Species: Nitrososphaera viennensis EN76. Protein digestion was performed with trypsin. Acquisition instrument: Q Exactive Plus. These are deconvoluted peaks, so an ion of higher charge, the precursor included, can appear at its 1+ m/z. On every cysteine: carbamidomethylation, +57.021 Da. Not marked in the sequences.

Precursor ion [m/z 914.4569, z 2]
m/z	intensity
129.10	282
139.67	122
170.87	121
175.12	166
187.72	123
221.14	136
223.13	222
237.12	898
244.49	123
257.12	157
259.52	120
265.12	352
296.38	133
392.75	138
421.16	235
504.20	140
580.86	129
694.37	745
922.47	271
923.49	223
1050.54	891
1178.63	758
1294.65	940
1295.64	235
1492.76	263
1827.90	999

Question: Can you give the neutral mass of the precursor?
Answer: Applying (m/z − 1.00728) × 2 yields 1826.899 Da.

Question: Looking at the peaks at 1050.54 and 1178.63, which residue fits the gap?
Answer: Spacing 128.09 -> lysine (K), residue mass 128.09.

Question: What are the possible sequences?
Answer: {"TYANAEKQLDFICVR": "99%"}

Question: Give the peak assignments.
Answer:
y1	175.12
a2	237.12
ANA internal	257.12
b2	265.12
b5-NH3	504.20
y5	694.37
y7	922.47
y8	1050.54
y9	1178.63
y12	1492.76
parent	1827.90

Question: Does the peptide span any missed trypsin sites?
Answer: Yes: after K7 (1 in all).

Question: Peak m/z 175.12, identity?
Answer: The peak at m/z 175.12 is y1: the last residue (R), charge 1+.